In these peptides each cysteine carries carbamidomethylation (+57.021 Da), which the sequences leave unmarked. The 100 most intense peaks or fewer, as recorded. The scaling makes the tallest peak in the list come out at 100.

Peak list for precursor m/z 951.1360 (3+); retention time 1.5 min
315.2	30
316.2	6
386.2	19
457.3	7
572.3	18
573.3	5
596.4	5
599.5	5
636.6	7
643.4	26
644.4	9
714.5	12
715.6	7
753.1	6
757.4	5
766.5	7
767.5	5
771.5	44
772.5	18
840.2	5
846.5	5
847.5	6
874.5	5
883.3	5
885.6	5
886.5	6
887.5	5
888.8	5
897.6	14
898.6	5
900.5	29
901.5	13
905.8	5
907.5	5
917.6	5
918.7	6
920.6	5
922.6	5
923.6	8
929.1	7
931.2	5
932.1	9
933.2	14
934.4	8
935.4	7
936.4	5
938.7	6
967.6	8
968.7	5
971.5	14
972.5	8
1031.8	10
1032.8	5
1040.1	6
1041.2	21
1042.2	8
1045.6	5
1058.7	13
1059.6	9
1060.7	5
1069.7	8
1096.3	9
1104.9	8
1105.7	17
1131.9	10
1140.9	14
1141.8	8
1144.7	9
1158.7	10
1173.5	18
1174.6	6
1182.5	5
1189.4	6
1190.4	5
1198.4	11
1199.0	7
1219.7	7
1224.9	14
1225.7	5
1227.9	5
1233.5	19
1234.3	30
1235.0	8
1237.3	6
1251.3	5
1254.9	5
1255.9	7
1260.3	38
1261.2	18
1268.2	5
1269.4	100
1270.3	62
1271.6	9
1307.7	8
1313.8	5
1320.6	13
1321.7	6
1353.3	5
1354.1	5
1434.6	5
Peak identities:
y3 +PAK	315.2
y4 +A	386.2
y5 +A	457.3
y6 +D	572.3
y7 +A	643.4
y8 +A	714.5
y9 +G	771.5
y10 +E	900.5
y11 +A	971.5
y12 +S	1058.7
y13 +D	1173.5
y14 +F	1320.6
y17(2+) +IM[+15.9949]I	847.5
b9	917.6
b11 +GA	1045.6
b12 +L	1158.7
b13 +I	1271.6
b15(2+) +M[+15.9949]I	766.5
b17(2+) +FD	897.6
b20(2+) +SAE	1041.2
b22(2+) +GA	1104.9
b23(2+) +A	1140.9
b24(2+) +D	1198.4
b25(2+) +A	1233.5
b26(2+) +A	1269.4
b28(2+) +PA	1353.3
b18-H2O(2+)	932.1
b22-H2O(2+)	1096.3
b26-H2O(2+)	1260.3
y6+i	573.3
y7+i	644.4
y8+i	715.6
y9+i	772.5
y10+i	901.5
y11+i	972.5
y12+i	1059.6
y13+i	1174.6
y14+i	1321.7
Putative peptide: VSVGDKTETGALIM[+15.9949]IFDSAEGAADAAPAK
Conf.: near certain
Mods: oxidation on M14
Elemental formula: C122H199N31O45S
Intensity explained: 56%
Observed mass: 2850.386 Da
Order not shown by the fragments: V1-T9, G10-A11, M14-I15, P27-A28

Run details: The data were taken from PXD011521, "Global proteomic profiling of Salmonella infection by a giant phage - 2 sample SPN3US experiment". Proteins were subjected to digestion with trypsin. Measured on LTQ Orbitrap Velos. MS2 resolution: low (0.5 m/z tolerance).